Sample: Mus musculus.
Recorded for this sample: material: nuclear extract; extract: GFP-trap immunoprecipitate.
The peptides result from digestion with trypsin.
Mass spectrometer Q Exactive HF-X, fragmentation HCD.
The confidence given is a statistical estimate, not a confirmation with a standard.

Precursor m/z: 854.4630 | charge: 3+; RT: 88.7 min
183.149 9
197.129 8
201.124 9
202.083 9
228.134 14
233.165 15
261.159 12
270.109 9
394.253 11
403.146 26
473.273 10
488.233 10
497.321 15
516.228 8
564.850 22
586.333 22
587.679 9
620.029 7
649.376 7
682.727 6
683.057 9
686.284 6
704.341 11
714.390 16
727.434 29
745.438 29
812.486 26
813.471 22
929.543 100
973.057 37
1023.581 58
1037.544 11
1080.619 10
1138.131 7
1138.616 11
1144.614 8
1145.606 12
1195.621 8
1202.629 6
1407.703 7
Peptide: GTEDITSPHGIPLDLLDRVMIIR [high, 90%]
Modified residues: none
Formula: C112H189N31O35S
Precursor error: -0.4 ppm
Share of listed intensity explained: 51%
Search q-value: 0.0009
Source protein: RuvB-like 1 (Ruvbl1, P60122)
Measured neutral mass: 2560.367 Da
Order taken from the database: G1-D4, P8-H9, G10-I11, P12-D14, L15-D17, R18-R23
Matched peaks:
y6^2: 394.253
y9^2: 564.850
y12^2: 727.434
y14^2: 812.486
y16^2: 929.543
y17^2: 973.057
y18^2: 1023.581
b4: 403.146
b5: 516.228
b3-H2O: 270.109
a5: 488.233